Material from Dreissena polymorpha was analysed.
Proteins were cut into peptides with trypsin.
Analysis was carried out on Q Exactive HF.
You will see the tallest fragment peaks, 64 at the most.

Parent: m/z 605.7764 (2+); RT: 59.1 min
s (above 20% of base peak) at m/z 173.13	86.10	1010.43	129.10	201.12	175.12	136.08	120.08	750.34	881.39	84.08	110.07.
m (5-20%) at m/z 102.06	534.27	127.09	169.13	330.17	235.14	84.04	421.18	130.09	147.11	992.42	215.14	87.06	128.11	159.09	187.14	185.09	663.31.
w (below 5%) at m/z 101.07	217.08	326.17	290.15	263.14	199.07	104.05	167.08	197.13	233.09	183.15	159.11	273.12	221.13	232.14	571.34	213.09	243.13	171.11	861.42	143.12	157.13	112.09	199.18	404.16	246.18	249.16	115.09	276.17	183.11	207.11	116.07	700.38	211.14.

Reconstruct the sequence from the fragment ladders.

The precursor has m/z 605.7764 and charge 2+, which gives a neutral mass of 1209.538 Da.

We read the y series from the C-terminus, starting from water plus a proton (19.018):
y1 175.12: +156.10 = R
y2 290.15: +115.03 = D
y3 421.18: +131.03 = M
y4 534.27: +113.09 = L/I
y5 663.31: +129.04 = E
y6 750.34: +87.03 = S
y7 881.39: +131.05 = M
y8 1010.43: +129.04 = E
Intact peptide (MH+) less the final y ion: 200.12 = a gap that could be L/I + S, or T + V

The b series is read from the N-terminus and starts from a proton (1.007):
b2 201.12: +200.11 = a gap that could be L/I + S, or T + V
b3 330.17: +129.05 = E

Together the steps give <200.11>EMSELMDR, with each open stretch written as its mass. Any L could be I.

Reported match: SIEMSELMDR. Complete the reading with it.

200.11 Da is SI, whose residues add up to 200.116.
Total: 1209.537 Da calculated, 1209.538 Da from the precursor.

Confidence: 99%
Fragment annotation:
a2 173.13
imm. L/I 86.10
y8 1010.43
b2 201.12
y1 175.12
y6 750.34
y7 881.39
imm. E 102.06
y4 534.27
b3 330.17
imm. E-H2O 84.04
y3 421.18
y8-H2O 992.42
internal IE-CO 215.14
y5 663.31
internal SE 217.08
y2 290.15
internal SE-H2O 199.07
imm. M 104.05
y2-NH3 273.12
internal IE 243.13
imm. R-NH3 112.09
y3-NH3 404.16
b2-H2O 183.11